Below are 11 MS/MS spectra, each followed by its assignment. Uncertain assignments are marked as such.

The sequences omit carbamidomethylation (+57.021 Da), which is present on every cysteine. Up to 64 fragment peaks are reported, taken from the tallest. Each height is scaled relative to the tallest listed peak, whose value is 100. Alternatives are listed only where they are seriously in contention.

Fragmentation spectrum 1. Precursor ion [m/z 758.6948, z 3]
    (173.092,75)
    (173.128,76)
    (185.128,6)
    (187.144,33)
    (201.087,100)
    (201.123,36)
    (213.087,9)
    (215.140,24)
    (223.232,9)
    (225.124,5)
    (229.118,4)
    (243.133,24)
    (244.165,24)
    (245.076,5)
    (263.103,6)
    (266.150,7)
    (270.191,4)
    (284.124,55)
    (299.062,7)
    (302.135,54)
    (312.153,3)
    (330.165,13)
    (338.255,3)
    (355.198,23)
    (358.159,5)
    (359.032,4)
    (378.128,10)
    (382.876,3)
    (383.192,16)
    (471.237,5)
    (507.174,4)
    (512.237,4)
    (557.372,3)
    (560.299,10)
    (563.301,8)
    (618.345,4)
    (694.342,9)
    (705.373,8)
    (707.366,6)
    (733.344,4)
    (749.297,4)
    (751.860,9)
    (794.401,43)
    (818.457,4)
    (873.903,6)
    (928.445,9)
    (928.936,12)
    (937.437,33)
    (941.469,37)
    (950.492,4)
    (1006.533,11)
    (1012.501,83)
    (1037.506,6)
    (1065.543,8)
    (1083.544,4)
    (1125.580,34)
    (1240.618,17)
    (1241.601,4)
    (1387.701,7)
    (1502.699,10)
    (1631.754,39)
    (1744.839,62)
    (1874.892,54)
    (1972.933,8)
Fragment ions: 201.087 = b2, 1012.501 = y8, 173.128 = internal TV-28, 173.092 = a2, 1744.839 = y14, 284.124 = b3-18, 302.135 = b3, 794.401 = y6, 1631.754 = y13, 941.469 = y7, 201.123 = internal TV, 1125.580 = y9, 937.437 = y15(2+), 244.165 = y2, 215.140 = internal EL-28, 243.133 = internal EL, 1240.618 = y10, 383.192 = b4-18, 330.165 = internal ETV, 928.936 = y15-17(2+), 378.128 = internal DFD, 1502.699 = y12, 560.299 = y4, 694.342 = y11(2+), 751.860 = y12(2+), 928.445 = y15-18(2+), 563.301 = y9(2+), 1972.933 = y16, 1387.701 = y11, 1037.506 = y17(2+), 707.366 = y5, 185.128 = internal IA, 263.103 = internal DF, 225.124 = internal EL-18, 245.076 = internal ED, 358.159 = internal LED, 471.237 = y7(2+), 512.237 = b5-18, 229.118 = internal VE, 507.174 = internal EDFD
Top hit: AETVELEDFDIAFSFRCPK (confidence 99%)
Modifications: only the fixed ones
Cleavages seen: 15 of 18
Observed mass: 2273.063 Da

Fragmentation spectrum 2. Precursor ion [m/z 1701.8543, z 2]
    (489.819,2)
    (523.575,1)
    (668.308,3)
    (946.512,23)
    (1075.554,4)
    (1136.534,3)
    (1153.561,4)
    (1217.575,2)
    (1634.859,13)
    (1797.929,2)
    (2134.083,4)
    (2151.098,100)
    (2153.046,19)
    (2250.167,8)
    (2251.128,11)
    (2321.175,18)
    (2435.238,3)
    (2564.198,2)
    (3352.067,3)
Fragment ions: 2151.098 = y20, 946.512 = y9, 1634.859 = y15, 2250.167 = y21, 2134.083 = y20-17, 1153.561 = b11, 1075.554 = y10, 668.308 = b6, 1136.534 = b11-17, 1797.929 = y16
Top hit: STFFNAATELAVPAANYPFTTIEPNVGVAYAR (confidence 90%)
Modifications: none
Cleavages seen: 7 of 31
Observed mass: 3401.694 Da

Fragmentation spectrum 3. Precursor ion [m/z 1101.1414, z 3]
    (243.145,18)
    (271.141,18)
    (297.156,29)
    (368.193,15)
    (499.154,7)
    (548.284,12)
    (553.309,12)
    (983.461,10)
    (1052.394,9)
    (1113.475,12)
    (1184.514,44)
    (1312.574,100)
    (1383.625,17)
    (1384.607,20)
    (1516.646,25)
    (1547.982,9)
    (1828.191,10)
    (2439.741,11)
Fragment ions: 1312.574 = y12, 1184.514 = y10, 297.156 = internal PAQ, 1384.607 = b15, 243.145 = a4, 271.141 = b4, 1383.625 = y13, 368.193 = b5, 553.309 = internal PAQAGK, 1113.475 = y9, 548.284 = y5, 983.461 = b11
Top hit: AAGAPAQAGKCPSCGYQNEAGAAFCEECGAKL (confidence 90%)
Modifications: only the fixed ones
Cleavages seen: 9 of 31
Observed mass: 3300.402 Da

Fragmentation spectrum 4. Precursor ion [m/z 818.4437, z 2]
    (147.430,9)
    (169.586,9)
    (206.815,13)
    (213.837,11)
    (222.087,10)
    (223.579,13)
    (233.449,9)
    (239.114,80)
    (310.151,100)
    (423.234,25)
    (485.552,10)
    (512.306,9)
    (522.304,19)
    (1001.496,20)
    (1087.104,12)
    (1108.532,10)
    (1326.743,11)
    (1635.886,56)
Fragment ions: 310.151 = b3, 239.114 = b2, 1635.886 = parent, 423.234 = b4, 1001.496 = y9, 522.304 = b5, 1326.743 = y12
Top hit: THALVLDVSDRANPK (confidence 90%)
Modifications: none
Cleavages seen: 5 of 14
Observed mass: 1634.873 Da

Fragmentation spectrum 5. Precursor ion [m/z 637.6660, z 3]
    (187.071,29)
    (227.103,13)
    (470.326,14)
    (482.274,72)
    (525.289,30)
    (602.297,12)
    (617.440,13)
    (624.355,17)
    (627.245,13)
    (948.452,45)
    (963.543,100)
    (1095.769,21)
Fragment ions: 963.543 = y9, 482.274 = y9(2+), 948.452 = b9, 525.289 = y5, 187.071 = b2, 624.355 = y6, 227.103 = internal PE
Top hit: GEGIKNPHDPEIVAHAAR (confidence 60%)
Observed mass: 1909.976 Da

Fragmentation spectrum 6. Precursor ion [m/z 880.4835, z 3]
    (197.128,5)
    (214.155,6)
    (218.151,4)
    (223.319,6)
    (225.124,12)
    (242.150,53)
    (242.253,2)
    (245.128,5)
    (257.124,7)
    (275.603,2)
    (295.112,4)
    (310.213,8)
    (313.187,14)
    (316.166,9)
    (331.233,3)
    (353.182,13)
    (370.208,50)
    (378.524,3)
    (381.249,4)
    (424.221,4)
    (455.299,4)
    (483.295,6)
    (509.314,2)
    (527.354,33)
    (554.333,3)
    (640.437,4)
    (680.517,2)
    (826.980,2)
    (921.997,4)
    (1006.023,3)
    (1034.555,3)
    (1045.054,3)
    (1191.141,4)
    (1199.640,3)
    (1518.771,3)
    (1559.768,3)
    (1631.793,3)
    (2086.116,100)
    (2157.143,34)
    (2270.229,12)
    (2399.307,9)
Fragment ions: 2086.116 = y18, 242.150 = b2, 370.208 = b3, 2157.143 = y19, 527.354 = y5, 313.187 = internal QLA, 353.182 = b3-17, 225.124 = b2-17, 2270.229 = y20, 316.166 = internal APF, 310.213 = internal LPV, 257.124 = internal QQ, 483.295 = b4, 214.155 = a2, 245.128 = internal PF, 197.128 = internal PV, 1191.141 = y21-17(2+), 381.249 = internal PVLA, 640.437 = y6, 455.299 = a4, 218.151 = y2, 554.333 = b5, 1034.555 = y18-18(2+), 331.233 = y3, 1199.640 = y21(2+)
Top hit: LQQLAPFAPWDGRDFEKLPVLAK (confidence 90%)
Modifications: none
Cleavages seen: 8 of 22
Observed mass: 2638.429 Da

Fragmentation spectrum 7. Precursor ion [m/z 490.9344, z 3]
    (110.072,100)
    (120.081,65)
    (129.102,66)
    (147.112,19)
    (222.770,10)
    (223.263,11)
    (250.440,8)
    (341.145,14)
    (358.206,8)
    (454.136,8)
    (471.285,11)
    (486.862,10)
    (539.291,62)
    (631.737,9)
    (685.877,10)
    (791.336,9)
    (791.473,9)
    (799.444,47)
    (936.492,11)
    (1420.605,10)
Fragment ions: 110.072 = H immonium, 129.102 = y1-18, 120.081 = F immonium, 539.291 = b5, 799.444 = b7, 147.112 = y1, 936.492 = b8, 358.206 = y4-64
Top hit: RPLGDIFHLGM(+15.99)AK (confidence 90%)
Modifications: oxidation on M11
Cleavages seen: 4 of 12
Observed mass: 1469.781 Da

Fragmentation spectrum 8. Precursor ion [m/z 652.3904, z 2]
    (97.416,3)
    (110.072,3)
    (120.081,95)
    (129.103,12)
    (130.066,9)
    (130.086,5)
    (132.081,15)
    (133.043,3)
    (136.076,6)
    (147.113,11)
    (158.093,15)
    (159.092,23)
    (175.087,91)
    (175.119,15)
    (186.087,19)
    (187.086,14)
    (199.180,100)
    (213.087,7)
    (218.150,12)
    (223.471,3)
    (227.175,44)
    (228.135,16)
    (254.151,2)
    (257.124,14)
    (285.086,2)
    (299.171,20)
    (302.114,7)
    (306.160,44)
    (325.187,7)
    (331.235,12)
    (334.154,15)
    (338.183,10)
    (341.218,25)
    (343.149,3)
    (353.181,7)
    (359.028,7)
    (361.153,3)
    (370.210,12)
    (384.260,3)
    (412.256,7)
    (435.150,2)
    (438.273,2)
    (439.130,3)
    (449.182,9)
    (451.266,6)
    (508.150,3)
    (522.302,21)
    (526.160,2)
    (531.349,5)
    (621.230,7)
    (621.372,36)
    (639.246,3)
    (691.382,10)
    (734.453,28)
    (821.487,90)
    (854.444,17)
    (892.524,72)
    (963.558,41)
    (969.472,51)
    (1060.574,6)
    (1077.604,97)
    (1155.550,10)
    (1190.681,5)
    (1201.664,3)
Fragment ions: 199.180 = a2, 1077.604 = y10, 821.487 = y7, 892.524 = y8, 227.175 = b2, 963.558 = y9, 621.372 = y5, 734.453 = y6, 341.218 = b3, 522.302 = y4, 299.171 = internal LNA, 186.087 = internal NA, 228.135 = internal LN, 158.093 = y1-17, 175.119 = y1, 257.124 = internal NAA, 370.210 = internal LNAA, 338.183 = y2, 412.256 = b4, 451.266 = y3, 136.076 = Y immonium, 1060.574 = y10-17, 1190.681 = y11, 384.260 = a4
Top hit: ILNAASIVALYR (confidence 99%)
Modifications: none
Cleavages seen: 11 of 11
Observed mass: 1302.766 Da

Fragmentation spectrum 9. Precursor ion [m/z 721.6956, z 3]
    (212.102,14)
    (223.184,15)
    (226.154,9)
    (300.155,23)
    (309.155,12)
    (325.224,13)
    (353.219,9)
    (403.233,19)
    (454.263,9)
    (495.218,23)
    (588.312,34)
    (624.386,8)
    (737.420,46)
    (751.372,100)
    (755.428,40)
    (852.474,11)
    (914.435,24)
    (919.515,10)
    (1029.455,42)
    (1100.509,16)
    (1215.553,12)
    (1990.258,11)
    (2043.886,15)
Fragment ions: 751.372 = y7, 737.420 = b7-18, 1029.455 = y9, 755.428 = b7, 588.312 = y6, 914.435 = y8, 495.218 = internal PPNAD, 300.155 = b3, 403.233 = y4, 1100.509 = y10, 212.102 = internal PN, 309.155 = internal PPN, 852.474 = b8, 454.263 = internal KIDP
Top hit: EGLVKIDPPNADYYNANAAK (confidence 90%)
Modifications: none
Cleavages seen: 9 of 19
Observed mass: 2162.065 Da

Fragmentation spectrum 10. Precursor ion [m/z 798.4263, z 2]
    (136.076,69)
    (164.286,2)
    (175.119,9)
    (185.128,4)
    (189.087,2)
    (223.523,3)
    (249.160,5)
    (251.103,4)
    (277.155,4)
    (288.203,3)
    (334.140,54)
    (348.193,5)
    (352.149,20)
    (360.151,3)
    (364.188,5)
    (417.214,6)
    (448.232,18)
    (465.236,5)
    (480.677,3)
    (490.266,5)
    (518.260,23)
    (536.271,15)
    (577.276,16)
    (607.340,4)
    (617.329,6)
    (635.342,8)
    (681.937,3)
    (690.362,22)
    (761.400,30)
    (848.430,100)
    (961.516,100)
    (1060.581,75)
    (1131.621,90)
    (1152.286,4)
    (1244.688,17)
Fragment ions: 848.430 = y7, 961.516 = y8, 1131.621 = y10, 1060.581 = y9, 136.076 = Y immonium, 334.140 = b3-18, 761.400 = y6, 518.260 = b5-18, 690.362 = y5, 352.149 = b3, 448.232 = y3, 1244.688 = y11, 577.276 = y4, 536.271 = b5, 175.119 = y1, 635.342 = b6, 617.329 = b6-18, 348.193 = internal YLA, 465.236 = b4, 249.160 = internal YL-28, 364.188 = internal SYL, 185.128 = internal LA, 251.103 = internal SY, 277.155 = internal YL, 288.203 = y2, 189.087 = b2
Top hit: TSYLAVLSAIECLR (confidence 99%)
Modifications: only the fixed ones
Cleavages seen: 12 of 13
Observed mass: 1594.838 Da

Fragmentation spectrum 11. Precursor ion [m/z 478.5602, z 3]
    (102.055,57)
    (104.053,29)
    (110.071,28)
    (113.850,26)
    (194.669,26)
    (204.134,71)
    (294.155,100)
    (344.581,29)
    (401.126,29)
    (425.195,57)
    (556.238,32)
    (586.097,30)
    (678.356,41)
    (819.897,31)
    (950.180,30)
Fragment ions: 294.155 = b3, 204.134 = y2, 102.055 = E immonium, 425.195 = b4, 678.356 = y6, 556.238 = b5, 104.053 = M immonium, 110.071 = H immonium
Top hit: GHVMMAEAQQFGK (confidence 90%)
Modifications: none
Cleavages seen: 5 of 12
Observed mass: 1432.659 Da

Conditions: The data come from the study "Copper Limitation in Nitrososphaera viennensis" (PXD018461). Species sampled: Nitrososphaera viennensis EN76. Digestion protease: trypsin. Spectra from Q Exactive Plus. The software merged each recognised isotope cluster into one peak at charge 1.